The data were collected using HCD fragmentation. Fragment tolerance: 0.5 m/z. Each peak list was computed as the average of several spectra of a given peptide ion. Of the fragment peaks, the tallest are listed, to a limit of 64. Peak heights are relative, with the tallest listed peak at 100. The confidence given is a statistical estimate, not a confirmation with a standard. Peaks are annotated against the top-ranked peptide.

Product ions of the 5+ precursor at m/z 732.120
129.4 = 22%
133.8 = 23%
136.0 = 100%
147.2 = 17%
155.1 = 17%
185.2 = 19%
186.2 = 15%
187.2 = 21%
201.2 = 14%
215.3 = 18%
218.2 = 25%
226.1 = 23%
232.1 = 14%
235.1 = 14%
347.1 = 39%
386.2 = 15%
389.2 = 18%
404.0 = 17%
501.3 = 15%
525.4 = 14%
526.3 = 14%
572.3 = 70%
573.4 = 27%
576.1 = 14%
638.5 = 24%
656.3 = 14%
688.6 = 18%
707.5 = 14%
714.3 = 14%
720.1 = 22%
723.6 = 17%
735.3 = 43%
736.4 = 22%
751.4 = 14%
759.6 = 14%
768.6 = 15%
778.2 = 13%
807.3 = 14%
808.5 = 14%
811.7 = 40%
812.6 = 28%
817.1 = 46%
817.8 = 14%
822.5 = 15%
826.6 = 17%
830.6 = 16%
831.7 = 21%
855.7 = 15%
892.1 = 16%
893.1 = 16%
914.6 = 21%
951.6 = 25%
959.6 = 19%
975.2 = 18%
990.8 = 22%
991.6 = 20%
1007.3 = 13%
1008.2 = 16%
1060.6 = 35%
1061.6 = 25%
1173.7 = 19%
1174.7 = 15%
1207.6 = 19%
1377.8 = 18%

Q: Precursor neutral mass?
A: The m/z less the proton mass (1.00728), all multiplied by 5, is 3655.564 Da.

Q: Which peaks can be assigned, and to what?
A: 147.2 is y1; 218.2 is y2; 525.4 is y5; 759.6 is y7; 830.6 is y8; 959.6 is y9; 1060.6 is y10; 1173.7 is y11; 720.1 is y14++; 1007.3 is y18++; 817.1 is y22+++; 347.1 is b3; 501.3 is b5; 572.3 is b6; 735.3 is b7; 136.0 is Y immonium; 573.4 is b6 isotope; 736.4 is b7 isotope; 1061.6 is y10 isotope; 1174.7 is y11 isotope

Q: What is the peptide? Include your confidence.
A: C[Carbamidomethyl]GEPGAYAC[Carbamidomethyl]QDPSNHWSWDGAHLTEAAYGHIAK
Estimated probability: 99%

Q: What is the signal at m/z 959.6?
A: What appears at m/z 959.6 is y9, namely the last 9 residues (EAAYGHIAK), charge 1+.

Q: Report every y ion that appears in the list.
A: y1, y2, y5, y7, y8, y9, y10, y11, y14, y18 and y22.